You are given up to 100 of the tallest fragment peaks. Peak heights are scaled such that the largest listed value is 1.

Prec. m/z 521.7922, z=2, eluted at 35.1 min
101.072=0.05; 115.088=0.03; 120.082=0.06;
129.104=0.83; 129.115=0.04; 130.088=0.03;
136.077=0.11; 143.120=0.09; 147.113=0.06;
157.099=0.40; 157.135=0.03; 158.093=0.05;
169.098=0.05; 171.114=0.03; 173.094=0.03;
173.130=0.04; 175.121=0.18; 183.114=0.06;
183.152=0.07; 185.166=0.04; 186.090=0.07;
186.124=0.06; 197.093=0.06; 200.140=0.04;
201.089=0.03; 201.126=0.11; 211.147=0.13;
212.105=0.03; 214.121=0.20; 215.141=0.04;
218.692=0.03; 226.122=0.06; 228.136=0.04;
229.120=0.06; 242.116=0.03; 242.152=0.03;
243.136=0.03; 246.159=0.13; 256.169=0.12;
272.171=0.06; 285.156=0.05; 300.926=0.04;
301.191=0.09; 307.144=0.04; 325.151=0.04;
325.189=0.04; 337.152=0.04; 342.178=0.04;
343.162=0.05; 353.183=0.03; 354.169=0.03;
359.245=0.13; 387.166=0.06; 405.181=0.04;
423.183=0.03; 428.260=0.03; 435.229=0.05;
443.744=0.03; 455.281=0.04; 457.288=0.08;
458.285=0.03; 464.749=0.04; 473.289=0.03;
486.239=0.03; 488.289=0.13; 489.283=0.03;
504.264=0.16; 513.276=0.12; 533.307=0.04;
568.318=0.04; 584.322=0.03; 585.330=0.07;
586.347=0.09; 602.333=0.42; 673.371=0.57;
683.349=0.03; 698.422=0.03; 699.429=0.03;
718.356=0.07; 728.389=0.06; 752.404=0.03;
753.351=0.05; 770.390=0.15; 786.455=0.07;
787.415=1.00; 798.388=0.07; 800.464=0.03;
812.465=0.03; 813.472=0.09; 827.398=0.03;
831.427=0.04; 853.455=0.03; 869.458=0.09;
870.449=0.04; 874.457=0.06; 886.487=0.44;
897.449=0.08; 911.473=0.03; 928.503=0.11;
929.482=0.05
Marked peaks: y7 (787.415); a2 (129.104); y6 (673.371); y8 (886.487); y5 (602.333); b2 (157.099); internal VN (214.121); y1 (175.121); y7-NH3 (770.390); y2 (246.159); y3 (359.245); y4 (488.289); b3 (256.169); parent-NH3++ (513.276); y8-NH3 (869.458); internal NA (186.090); internal VN-CO (186.124); y8-NH3++ (435.229); y1-NH3 (158.093); internal EI-CO (215.141); immonium R (129.115); internal EI (243.136); b4-NH3 (353.183); y8++ (443.744); y5-H2O (584.322)
Interpretation: GVVNANEIAR, very strong
Modifications: none
Calculated monoisotopic mass: 1041.5567 Da
Mass error: +12.6 ppm
Explained intensity: 58%
Cleavages seen: 8 of 9
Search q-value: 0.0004
Residues whose order the peaks leave open: G1-V2

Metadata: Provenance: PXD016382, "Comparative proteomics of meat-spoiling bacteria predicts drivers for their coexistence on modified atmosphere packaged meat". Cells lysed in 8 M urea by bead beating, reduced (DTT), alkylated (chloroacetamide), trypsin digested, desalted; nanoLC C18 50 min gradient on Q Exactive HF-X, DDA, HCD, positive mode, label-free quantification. The sample: material: bacterial cells; medium: meat simulation medium; time: exponential growth phase. The digestion used trypsin. MS instrument: Q Exactive HF-X | fragmentation: HCD.